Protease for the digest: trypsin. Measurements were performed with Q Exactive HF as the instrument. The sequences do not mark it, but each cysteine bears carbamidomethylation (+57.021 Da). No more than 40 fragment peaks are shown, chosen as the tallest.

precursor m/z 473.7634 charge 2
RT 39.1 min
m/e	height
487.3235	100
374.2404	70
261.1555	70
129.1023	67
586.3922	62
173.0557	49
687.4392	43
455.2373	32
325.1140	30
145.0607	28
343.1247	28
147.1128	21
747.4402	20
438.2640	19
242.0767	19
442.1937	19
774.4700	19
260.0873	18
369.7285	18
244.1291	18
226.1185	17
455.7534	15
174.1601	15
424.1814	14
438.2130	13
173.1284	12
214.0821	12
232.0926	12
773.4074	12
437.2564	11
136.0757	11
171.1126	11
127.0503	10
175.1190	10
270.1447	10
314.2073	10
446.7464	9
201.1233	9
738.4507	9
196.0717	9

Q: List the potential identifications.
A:
1. DGSTVILNK, probability 0.99

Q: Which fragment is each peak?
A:
129.1023  y1-H2O
145.0607  a2
147.1128  y1
173.0557  b2
173.1284  int(TV-CO)
201.1233  int(TV)
232.0926  a3
242.0767  b3-H2O
244.1291  y2-NH3
260.0873  b3
261.1555  y2
314.2073  int(TVI)
343.1247  b4-H2O
374.2404  y3
442.1937  b5-H2O
487.3235  y4
586.3922  y5
687.4392  y6
774.4700  y7